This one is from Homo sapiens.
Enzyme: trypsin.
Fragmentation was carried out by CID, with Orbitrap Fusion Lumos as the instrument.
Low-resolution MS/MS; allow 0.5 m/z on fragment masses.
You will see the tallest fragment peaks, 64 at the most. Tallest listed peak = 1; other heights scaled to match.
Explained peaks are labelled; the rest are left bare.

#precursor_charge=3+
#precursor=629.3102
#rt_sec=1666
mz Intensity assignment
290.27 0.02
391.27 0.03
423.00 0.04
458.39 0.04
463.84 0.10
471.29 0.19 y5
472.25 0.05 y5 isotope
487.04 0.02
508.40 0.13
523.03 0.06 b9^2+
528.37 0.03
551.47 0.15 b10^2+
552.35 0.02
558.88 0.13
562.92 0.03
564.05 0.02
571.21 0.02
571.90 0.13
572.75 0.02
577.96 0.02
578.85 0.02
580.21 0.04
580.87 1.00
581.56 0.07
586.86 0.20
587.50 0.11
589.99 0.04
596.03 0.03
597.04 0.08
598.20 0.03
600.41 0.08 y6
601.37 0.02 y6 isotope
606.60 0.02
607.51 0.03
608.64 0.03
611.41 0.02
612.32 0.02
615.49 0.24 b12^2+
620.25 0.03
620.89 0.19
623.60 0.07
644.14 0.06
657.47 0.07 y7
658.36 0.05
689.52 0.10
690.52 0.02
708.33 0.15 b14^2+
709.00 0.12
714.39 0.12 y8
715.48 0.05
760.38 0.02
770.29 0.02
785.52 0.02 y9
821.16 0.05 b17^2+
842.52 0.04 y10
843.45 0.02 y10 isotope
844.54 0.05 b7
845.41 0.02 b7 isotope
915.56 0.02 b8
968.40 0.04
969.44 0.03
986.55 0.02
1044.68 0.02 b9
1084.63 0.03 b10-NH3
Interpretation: (+229.16)-TAGGQAEAEGAGGEPGAAR, probability 0.90
Mods: a TMT 6/10/11-plex tag on the N-terminus; Chemical formula: C73[13C]4H125N24[15N]O30; Mass error: -2.2 ppm; Bonds covered: 9 of 18; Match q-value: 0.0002; Measured neutral mass: 1884.909 Da; Order not shown by the fragments: T1-E7, P15-A17, A18-R19